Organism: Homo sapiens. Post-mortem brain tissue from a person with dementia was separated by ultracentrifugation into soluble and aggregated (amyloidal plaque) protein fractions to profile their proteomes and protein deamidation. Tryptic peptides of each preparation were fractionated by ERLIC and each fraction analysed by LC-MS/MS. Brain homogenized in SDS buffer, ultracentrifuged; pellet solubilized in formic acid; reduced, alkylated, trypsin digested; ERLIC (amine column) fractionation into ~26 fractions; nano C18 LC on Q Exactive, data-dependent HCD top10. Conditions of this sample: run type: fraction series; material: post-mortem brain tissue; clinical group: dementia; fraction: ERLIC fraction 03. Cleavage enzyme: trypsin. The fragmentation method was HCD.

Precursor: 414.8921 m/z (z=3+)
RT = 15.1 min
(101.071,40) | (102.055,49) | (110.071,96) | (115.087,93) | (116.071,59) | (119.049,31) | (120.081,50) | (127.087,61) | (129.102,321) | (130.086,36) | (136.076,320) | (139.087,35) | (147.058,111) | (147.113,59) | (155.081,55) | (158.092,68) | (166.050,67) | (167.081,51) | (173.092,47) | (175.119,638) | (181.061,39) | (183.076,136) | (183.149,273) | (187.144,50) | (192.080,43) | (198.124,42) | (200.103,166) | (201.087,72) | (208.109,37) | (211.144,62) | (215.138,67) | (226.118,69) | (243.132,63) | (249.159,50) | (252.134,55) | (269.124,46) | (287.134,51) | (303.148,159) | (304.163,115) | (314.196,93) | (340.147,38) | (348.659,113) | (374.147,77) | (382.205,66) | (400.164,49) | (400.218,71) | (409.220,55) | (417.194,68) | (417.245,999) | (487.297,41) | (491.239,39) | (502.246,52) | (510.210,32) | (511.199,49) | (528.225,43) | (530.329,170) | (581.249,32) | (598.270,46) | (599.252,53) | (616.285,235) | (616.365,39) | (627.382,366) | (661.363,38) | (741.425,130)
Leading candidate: (carb)-AQMKNPILER
P(correct): 0.98
Also possible: -
PTMs: carbamylation on the N-terminus
Molecular formula: C52H91N17O16S
Explained intensity: 56%
From protein: Syntaxin-binding protein 1 (STXBP1, P61764)
Protein positions: 162-171
Taxon: Homo sapiens
Order not shown by the fragments: A1-M3
Assignments:
| m/z | ion |
|---|---|
| 101.071 | imm(Q) |
| 102.055 | imm(E) |
| 158.092 | y(1)-NH3 |
| 175.119 | y(1) |
| 183.149 | int PI-CO |
| 211.144 | int PI |
| 215.138 | int LE-CO |
| 243.132 | int LE |
| 287.134 | y(2)-NH3 |
| 304.163 | y(2) |
| 314.196 | y(5)++ |
| 348.659 | b(6)-NH3++ |
| 374.147 | b(3) |
| 400.218 | y(3)-NH3 |
| 409.220 | precursor-NH3+++ |
| 417.245 | y(3) |
| 502.246 | b(4) |
| 530.329 | y(4) |
| 598.270 | b(5)-H2O |
| 599.252 | b(5)-NH3 |
| 616.285 | b(5) |
| 627.382 | y(5) |
| 741.425 | y(6) |